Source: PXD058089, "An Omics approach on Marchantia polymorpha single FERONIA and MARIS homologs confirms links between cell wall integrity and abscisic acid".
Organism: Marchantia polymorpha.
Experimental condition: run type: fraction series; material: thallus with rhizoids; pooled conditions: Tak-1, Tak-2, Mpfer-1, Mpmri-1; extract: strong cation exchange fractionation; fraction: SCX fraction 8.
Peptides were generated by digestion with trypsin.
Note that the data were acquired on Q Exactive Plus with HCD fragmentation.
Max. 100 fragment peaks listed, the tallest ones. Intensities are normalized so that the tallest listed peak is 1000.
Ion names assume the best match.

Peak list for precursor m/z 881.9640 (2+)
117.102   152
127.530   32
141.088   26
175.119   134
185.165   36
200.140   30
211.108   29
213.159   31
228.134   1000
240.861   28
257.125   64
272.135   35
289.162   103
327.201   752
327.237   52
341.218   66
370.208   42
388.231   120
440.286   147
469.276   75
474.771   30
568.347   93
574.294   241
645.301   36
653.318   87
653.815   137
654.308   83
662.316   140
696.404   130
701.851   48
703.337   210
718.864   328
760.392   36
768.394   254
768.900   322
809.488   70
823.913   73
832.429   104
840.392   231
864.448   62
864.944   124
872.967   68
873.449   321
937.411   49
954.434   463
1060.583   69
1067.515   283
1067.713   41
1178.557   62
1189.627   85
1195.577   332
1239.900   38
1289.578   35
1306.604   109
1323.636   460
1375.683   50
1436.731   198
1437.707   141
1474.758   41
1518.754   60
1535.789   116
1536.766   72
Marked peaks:
- y1, 175.12
- y2, 289.16
- y3, 388.23
- y5, 574.29
- y6, 703.34
- y7, 840.39
- y8, 954.43
- y9, 1067.52
- y10, 1195.58
- y11, 1323.64
- y11(2+), 662.32
- y12, 1436.73
- y12(2+), 718.86
- y13, 1535.79
- y13(2+), 768.39
- y14(2+), 832.43
- b2, 228.13
- b3, 327.20
- b4, 440.29
- b5, 568.35
- b6, 696.40
- b7, 809.49
- b9, 1060.58
- b10, 1189.63
- b12, 1375.68
- b13, 1474.76
- y2-NH3, 272.14
- y8-NH3, 937.41
- y10-NH3, 1178.56
- y11-NH3, 1306.60
- y11-H2O(2+), 653.32
- y11-NH3(2+), 653.82
- y13-NH3, 1518.75
- y14-NH3(2+), 823.91
- b2-NH3, 211.11
- a2, 200.14
- parent-H2O(2+), 872.97
- parent-NH3(2+), 873.45
- int VI-CO, 185.17
- int VI, 213.16
- int QQ, 257.13
- int QVI, 341.22
- int IQQ, 370.21
- int QVIQ, 469.28
- y13(2+) M+1, 768.90
Peptide matches:
1) VQVIQQINHEGEVNR (confidence 0.99)
Modifications: none; Calculated mass: 1761.9122 Da; Explained intensity: 88%; Backbone bonds with an ion: 13 of 14; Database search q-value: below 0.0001; Protein match: Histone-binding protein RBBP4-like N-terminal domain-containing protein (AXG93_939s1020, A0A176VP51); Location: 120-134; Taxon: Marchantia polymorpha; Neutral mass: 1761.913 Da